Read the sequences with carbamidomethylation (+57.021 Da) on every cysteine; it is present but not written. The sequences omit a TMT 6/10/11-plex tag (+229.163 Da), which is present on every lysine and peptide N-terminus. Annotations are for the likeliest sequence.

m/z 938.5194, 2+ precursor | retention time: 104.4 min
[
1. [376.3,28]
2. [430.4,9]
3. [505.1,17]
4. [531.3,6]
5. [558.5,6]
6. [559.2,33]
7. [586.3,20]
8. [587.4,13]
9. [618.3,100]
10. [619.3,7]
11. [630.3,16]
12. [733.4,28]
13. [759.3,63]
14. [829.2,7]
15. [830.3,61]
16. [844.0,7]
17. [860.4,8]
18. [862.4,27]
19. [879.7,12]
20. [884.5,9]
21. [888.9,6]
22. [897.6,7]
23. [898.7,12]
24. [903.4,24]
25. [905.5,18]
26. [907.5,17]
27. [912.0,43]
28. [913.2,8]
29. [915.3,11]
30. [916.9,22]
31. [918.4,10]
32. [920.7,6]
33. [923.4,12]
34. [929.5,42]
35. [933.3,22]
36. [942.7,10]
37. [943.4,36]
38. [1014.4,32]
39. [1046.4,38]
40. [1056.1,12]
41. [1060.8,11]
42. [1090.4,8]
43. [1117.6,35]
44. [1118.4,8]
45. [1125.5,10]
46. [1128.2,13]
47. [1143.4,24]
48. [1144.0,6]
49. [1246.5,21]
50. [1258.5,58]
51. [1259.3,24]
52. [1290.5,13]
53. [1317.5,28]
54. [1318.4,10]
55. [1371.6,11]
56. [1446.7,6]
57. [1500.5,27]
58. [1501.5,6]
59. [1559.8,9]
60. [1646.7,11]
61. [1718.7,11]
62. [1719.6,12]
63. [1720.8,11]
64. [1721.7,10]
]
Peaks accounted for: 376.3 y1; 505.1 y2; 531.3 a3; 559.2 b3; 618.3 y3; 619.3 y3 M+1; 630.3 b4; 733.4 y4; 759.3 b5; 830.3 b6; 862.4 y5; 929.5 precursor-H2O(2+); 933.3 y6; 943.4 b7; 1014.4 b8; 1046.4 y7; 1117.6 y8; 1118.4 y8 M+1; 1125.5 b9-H2O; 1143.4 b9; 1246.5 y9; 1258.5 b10; 1259.3 b10 M+1; 1317.5 y10; 1318.4 y10 M+1; 1371.6 b11; 1446.7 y11; 1500.5 b12; 1501.5 b12 M+1; 1559.8 y12
Likeliest peptide: SLEAEALAEDIEK
Confidence in the match: secure
Mods: only the fixed ones | Theoretical neutral mass: 1875.0243 Da | Matched intensity: 67% | Cleavages seen: 12 of 12 | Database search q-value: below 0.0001 | Species: Mus musculus | Precursor neutral mass: 1875.024 Da | Residues the ladder does not order: none

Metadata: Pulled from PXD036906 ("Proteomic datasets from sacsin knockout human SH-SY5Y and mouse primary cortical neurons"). The sample was obtained from Mus musculus. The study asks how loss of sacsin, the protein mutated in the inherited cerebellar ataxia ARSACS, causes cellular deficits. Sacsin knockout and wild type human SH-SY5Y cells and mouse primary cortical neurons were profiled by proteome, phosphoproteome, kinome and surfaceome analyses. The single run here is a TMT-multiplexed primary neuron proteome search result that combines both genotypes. Protein cleavage by trypsin. Fragmentation by CID. The fragment scans are low resolution (about ±0.5 m/z).